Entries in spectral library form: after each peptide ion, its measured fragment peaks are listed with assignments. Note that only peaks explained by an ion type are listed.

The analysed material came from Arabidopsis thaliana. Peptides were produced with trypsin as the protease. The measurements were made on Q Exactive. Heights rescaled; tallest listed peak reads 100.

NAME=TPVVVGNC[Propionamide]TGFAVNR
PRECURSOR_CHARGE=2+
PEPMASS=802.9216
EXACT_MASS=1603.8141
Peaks
{120.082, 34} [immonium F];
{158.093, 5} [y1-NH3];
{169.134, 21} [internal PV-CO];
{171.114, 19} [a2];
{171.150, 5} [internal VV-CO];
{175.120, 62} [y1];
{186.125, 14} [internal VN-CO];
{197.130, 29} [internal PV];
{199.109, 30} [b2];
{199.144, 5} [internal VV];
{214.120, 14} [internal VN];
{280.167, 14} [b3-H2O];
{296.196, 26} [internal PVV];
{298.178, 67} [b3];
{369.251, 8} [a4];
{397.247, 44} [b4];
{459.273, 6} [y4];
{496.313, 6} [b5];
{663.358, 14} [y6];
{764.402, 16} [y7];
{938.452, 15} [y8];
{1052.490, 21} [y9];
{1092.504, 6} [y10-NH3];
{1093.509, 7} [y10-NH3 iso1];
{1109.521, 100} [y10];
{1208.589, 93} [y11];
{1307.665, 32} [y12];
{1406.723, 14} [y13]
$$$$
Confidence: 0.90

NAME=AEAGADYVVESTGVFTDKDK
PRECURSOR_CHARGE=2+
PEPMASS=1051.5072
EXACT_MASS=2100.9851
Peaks
{129.103, 9} [y1-H2O];
{136.077, 6} [immonium Y];
{147.114, 5} [y1];
{173.093, 9} [a2];
{200.104, 11} [internal AGA];
{201.088, 30} [b2];
{244.095, 6} [internal GAD];
{262.141, 11} [y2];
{272.125, 13} [b3];
{279.100, 7} [internal DY];
{311.136, 10} [b4-H2O];
{315.132, 26} [internal AGAD];
{329.146, 13} [b4];
{350.136, 5} [internal ADY];
{372.189, 7} [a5];
{378.168, 7} [internal DYV];
{390.236, 19} [y3];
{400.182, 9} [b5];
{497.204, 16} [b6-H2O];
{505.266, 10} [y4];
{515.210, 19} [b6];
{605.297, 6} [y11-NH3 2+];
{606.314, 23} [y5];
{650.281, 10} [a7];
{660.270, 10} [b7-H2O];
{678.277, 23} [b7];
{749.347, 5} [a8];
{753.384, 41} [y6];
{759.338, 6} [b8-H2O];
{777.346, 19} [b8];
{852.446, 8} [y7];
{876.415, 7} [b9];
{909.471, 25} [y8];
{915.950, 7} [y17 2+];
{951.460, 15} [y18 2+];
{1010.525, 21} [y9];
{1080.513, 7} [y10-NH3];
{1097.554, 55} [y10];
{1208.586, 17} [y11-H2O];
{1226.597, 62} [y11];
{1307.653, 9} [y12-H2O];
{1325.666, 100} [y12];
{1424.736, 52} [y13];
{1587.807, 24} [y14];
{1702.827, 21} [y15];
{1773.839, 5} [y16]
$$$$
Confidence: 0.99

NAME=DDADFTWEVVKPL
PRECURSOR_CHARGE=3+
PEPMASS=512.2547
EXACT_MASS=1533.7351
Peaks
{120.082, 40} [immonium F];
{159.078, 7} [internal DA-CO];
{159.092, 95} [immonium W];
{187.072, 9} [internal DA];
{201.125, 12} [internal EV-CO];
{203.068, 17} [a2];
{226.157, 4} [internal KP];
{228.172, 26} [internal VK];
{229.120, 16} [internal EV];
{229.156, 100} [y2];
{231.062, 36} [b2];
{235.108, 14} [internal DF-CO];
{249.126, 3} [internal FT];
{260.141, 4} [internal TW-CO];
{263.105, 3} [internal DF];
{270.127, 3} [internal TW-H2O];
{274.104, 3} [a3];
{288.135, 9} [internal TW];
{302.099, 14} [b3];
{310.177, 3} [internal EVV-H2O];
{316.131, 13} [internal WE];
{327.242, 2} [internal VVK];
{328.189, 4} [internal EVV];
{346.144, 3} [internal DFT-H2O];
{357.250, 29} [y3];
{364.151, 4} [internal DFT];
{399.115, 3} [b4-H2O];
{415.202, 4} [internal WEV];
{417.127, 21} [b4];
{417.182, 7} [internal TWE];
{427.248, 3} [y7-NH3 2+];
{456.320, 13} [y4];
{555.385, 9} [y5];
{647.237, 4} [b6-H2O];
{665.251, 4} [b6];
{666.419, 4} [y6-H2O];
{684.432, 10} [y6]
$$$$
Confidence: 0.99

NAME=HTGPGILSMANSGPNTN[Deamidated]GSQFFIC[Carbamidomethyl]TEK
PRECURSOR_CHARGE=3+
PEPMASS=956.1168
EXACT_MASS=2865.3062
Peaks
{120.082, 56} [immonium F];
{129.103, 37} [y1-H2O];
{130.087, 22} [y1-NH3];
{147.114, 29} [y1];
{173.130, 13} [internal LS-CO];
{201.124, 13} [internal LS];
{202.084, 20} [internal NS];
{212.104, 34} [internal PN];
{239.116, 30} [b2];
{258.146, 18} [y2-H2O];
{276.158, 13} [y2];
{313.154, 15} [internal PNT];
{377.205, 36} [y3];
{535.303, 16} [a6];
{537.239, 100} [y4];
{545.287, 18} [b6-H2O];
{563.298, 38} [b6];
{650.322, 50} [y5];
{658.376, 14} [b7-H2O];
{676.384, 40} [b7];
{745.412, 23} [b8-H2O];
{763.419, 21} [b8];
{797.395, 51} [y6];
{813.869, 21} [y14-NH3 2+];
{822.382, 16} [y14 2+];
{876.449, 15} [b9-H2O];
{894.457, 26} [b9];
{944.461, 53} [y7];
{965.498, 41} [b10];
{1072.520, 18} [y8];
{1079.533, 30} [b11];
{1159.555, 16} [y9];
{1166.568, 25} [b12];
{1205.578, 26} [b13-H2O];
{1216.576, 45} [y10];
{1223.596, 37} [b13];
{1331.605, 34} [y11];
{1432.647, 20} [y12];
{1433.669, 14} [p 2+]
$$$$
Confidence: 0.99

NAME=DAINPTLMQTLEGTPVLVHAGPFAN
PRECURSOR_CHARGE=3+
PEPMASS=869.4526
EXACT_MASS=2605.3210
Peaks
{120.082, 85} [immonium F];
{133.062, 35} [y1];
{159.078, 29} [a2];
{187.073, 52} [b2];
{272.165, 17} [a3];
{294.185, 14} [internal PTL-H2O];
{300.157, 49} [b3];
{312.196, 14} [internal PTL];
{414.200, 24} [b4];
{448.226, 23} [y4];
{505.248, 19} [y5];
{546.346, 17} [internal PVLVH];
{576.286, 19} [y6];
{617.384, 30} [internal PVLVHA];
{713.339, 58} [y7];
{725.387, 20} [b7];
{812.423, 23} [y8];
{925.494, 36} [y9];
{1024.565, 21} [y10];
{1104.599, 20} [y11-NH3];
{1121.617, 100} [y11];
{1279.684, 18} [y13];
{1391.711, 17} [y14-NH3]
$$$$
Confidence: 0.99